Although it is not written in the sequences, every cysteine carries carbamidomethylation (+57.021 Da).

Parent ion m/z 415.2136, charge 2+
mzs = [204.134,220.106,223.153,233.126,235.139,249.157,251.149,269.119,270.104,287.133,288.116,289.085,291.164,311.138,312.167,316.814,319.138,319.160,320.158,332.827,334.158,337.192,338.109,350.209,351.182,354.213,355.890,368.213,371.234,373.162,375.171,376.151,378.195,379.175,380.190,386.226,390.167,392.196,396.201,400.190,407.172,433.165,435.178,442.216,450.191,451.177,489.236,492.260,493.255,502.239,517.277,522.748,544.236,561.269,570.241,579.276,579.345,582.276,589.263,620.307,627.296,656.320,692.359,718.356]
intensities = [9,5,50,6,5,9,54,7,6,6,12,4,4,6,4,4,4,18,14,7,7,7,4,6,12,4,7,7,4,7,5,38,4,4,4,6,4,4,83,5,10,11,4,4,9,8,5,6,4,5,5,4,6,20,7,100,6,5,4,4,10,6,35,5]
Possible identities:
#1 HIYPDGK - 70%
What each peak is: 204.134 (y2), 223.153 (a2), 251.149 (b2), 319.160 (y3), 376.151 (YPD internal), 396.201 (b3-H2O), 489.236 (IYPD internal), 493.255 (b4-H2O), 561.269 (y5-H2O), 579.276 (y5), 692.359 (y6)

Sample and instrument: Species: Caulobacter vibrioides NA1000. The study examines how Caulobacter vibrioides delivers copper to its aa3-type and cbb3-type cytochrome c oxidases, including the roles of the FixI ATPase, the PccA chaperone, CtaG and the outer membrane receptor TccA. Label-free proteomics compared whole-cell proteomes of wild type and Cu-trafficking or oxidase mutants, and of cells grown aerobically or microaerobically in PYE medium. Sample details: strain: NA1000; material: whole cells. Protein cleavage by trypsin. Spectra from timsTOF Pro.